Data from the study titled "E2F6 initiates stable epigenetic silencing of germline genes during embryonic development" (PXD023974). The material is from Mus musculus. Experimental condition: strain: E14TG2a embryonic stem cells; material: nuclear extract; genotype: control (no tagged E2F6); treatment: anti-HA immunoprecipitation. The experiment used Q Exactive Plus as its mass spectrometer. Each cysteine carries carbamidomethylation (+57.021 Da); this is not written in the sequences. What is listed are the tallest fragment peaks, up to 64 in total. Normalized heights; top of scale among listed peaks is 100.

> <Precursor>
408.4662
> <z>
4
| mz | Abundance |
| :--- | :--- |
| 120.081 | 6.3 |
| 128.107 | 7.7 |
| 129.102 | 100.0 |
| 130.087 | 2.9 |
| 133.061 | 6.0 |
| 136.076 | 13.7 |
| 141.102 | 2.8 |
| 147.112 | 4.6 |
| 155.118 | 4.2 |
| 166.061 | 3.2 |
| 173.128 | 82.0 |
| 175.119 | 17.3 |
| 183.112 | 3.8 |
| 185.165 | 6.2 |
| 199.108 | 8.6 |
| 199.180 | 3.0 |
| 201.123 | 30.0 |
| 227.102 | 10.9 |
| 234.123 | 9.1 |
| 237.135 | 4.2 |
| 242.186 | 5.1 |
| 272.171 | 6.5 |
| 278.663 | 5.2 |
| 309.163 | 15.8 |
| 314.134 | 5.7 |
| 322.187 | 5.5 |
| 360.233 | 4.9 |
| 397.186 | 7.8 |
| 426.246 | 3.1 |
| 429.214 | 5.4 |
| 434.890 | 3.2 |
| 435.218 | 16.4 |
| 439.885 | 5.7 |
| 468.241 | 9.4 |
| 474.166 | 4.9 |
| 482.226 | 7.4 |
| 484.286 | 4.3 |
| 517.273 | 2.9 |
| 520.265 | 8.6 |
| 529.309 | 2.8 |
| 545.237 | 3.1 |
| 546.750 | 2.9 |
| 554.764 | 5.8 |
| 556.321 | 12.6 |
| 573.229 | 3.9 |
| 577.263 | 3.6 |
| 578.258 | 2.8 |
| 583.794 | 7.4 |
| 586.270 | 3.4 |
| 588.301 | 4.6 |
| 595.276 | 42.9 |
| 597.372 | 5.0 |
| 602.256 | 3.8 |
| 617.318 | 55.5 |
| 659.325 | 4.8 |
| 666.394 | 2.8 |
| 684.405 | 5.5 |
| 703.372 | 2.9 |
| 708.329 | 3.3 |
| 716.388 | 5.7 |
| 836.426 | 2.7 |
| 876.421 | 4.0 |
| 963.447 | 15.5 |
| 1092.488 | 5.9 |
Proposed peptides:
1. TVIKPESCVPCGKR (almost certain)
Modified residues: only the fixed ones
Molecular formula: C68H119N21O21S2
Calculated mass: 1629.8331 Da
Precursor mass error: +1.6 ppm
Cleavages seen: 11 of 13
Protein: Rac GTPase-activating protein 1 (Racgap1, Q9WVM1)
Protein's organism: Mus musculus
Measured neutral mass: 1629.836 Da
Fragment assignments: 173.13: a2, 617.32: y5, 595.28: y10^2+, 201.12: b2, 175.12: y1, 309.16: y5^2+, 963.45: y8, 227.10: internal PE, 199.11: internal PE-CO, 520.27: y4, 397.19: y10^3+, 482.23: y8^2+, 1092.49: y9, 314.13: internal PES, 439.89: y11^3+, 716.39: y6, 242.19: internal IK, 474.17: internal PESC, 360.23: y3, 659.33: y11^2+, 876.42: y7, 573.23: internal PESCV, 183.11: b2-H2O, 586.27: y10-H2O^2+, 546.75: y9^2+